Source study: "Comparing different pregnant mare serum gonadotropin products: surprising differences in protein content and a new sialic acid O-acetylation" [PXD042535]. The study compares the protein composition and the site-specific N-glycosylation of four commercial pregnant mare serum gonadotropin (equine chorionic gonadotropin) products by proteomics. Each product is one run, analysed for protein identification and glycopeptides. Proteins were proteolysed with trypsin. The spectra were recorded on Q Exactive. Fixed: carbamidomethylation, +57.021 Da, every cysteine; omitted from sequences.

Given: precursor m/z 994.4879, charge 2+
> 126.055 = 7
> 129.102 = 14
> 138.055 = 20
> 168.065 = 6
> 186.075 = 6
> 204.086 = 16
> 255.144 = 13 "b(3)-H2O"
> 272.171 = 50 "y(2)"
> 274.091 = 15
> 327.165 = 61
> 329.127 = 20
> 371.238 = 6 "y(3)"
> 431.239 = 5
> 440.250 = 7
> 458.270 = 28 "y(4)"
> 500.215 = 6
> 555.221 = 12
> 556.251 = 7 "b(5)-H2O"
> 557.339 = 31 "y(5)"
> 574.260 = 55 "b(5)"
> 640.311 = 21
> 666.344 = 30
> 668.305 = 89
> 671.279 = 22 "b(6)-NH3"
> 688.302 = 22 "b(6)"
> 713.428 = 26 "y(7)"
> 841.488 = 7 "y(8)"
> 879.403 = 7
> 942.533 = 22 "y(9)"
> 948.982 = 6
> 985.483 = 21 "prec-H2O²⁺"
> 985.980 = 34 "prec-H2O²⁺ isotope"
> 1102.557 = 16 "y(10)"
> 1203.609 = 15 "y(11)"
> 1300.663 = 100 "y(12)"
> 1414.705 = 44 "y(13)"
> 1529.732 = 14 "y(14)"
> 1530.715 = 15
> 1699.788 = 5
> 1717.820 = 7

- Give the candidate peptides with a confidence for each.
  KGSWDNPTCTQGVVSVPR
Estimated probability: 99%